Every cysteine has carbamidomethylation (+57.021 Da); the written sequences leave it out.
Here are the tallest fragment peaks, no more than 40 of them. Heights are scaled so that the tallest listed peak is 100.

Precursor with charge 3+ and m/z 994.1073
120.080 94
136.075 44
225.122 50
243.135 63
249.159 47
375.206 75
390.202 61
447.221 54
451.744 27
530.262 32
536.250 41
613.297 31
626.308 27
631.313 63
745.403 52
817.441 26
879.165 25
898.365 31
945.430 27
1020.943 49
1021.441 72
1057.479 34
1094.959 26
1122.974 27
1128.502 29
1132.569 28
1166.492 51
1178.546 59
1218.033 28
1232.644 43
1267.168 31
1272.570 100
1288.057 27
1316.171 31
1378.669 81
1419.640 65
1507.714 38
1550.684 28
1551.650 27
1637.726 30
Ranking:
1) (ac)-SLFGTTSGFGTSGTSMFGSATTDNHNPMK - firm, 99%
Modifications: acetylation on the N-terminus
Monoisotopic mass: 2979.3015 Da
Precursor error: -0.5 ppm
Explained intensity: 57%
Cleavages seen: 14 of 28
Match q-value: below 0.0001
Source protein: mRNA export factor RAE1 (RAE1, P78406)
Residues: 2-30
Measured neutral mass: 2979.300 Da
Order taken from the database: S1-L2, G8-F9, G10-T14, G18-S19, T21-N24, H25-N26, P27-K29
Marked peaks:
375.21  y3
626.31  y5
1057.48  y9
1128.50  y10
1272.57  y12
1419.64  y13
1550.68  y14
1637.73  y15
1020.94  y20^2
1122.97  y22^2
1166.49  y23^2
243.14  b2
390.20  b3
447.22  b4
225.12  b2-18
530.26  b5-18
631.31  b6-18
120.08  imm. F
1021.44  y20^2+i

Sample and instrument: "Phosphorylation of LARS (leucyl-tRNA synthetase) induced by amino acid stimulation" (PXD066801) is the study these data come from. Material from Homo sapiens was analysed. Experimental condition: strain: HEK293T; material: cells; genotype: overexpression of FLAG-tagged LARS; extract: anti-FLAG affinity purification, in-gel digest of LARS band. Digestion of the proteins employed trypsin. Data were collected on Orbitrap Eclipse.